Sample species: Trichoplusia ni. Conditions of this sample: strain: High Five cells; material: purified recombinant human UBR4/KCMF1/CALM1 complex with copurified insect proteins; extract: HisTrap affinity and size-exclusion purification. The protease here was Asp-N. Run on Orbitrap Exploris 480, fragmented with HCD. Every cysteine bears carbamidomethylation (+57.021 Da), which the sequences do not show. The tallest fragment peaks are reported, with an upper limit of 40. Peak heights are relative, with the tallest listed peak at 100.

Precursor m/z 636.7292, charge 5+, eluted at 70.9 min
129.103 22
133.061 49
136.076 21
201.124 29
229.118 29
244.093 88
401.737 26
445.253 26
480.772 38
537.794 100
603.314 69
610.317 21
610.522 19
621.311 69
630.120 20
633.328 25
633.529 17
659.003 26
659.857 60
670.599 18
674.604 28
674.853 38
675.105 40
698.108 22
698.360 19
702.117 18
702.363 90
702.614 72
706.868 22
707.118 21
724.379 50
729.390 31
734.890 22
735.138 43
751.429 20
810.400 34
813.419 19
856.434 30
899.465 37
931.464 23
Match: DQIQKEAEQQQRHIELMNASPIGGFRR [90%]
Modifications: none
Molecular formula: C134H219N45O43S
Calculated mass: 3178.6054 Da
Matched intensity: 48%
Backbone bonds with an ion: 11 of 26
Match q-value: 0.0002
From protein: Eukaryotic translation initiation factor 4 gamma 3 isoform X1 (LOC113495640, A0A7E5VPR5)
Species: Trichoplusia ni
Precursor neutral mass: 3178.610 Da
Order not fixed by the main ion series: D1-Q2, I3-K5, E6-A7, E8-H13, P21-R27
Marked peaks: [(537.794, "y10²⁺"), (244.093, "b2"), (621.311, "b15³⁺"), (603.314, "y11²⁺"), (659.857, "y12²⁺"), (724.379, "y13²⁺"), (480.772, "y9²⁺"), (810.400, "b13²⁺"), (856.434, "y22³⁺"), (445.253, "y8²⁺"), (401.737, "y7²⁺"), (659.003, "b16³⁺"), (633.328, "precursor-NH3⁵⁺"), (931.464, "b15²⁺"), (813.419, "b7"), (633.529, "precursor-NH3⁵⁺ iso1")]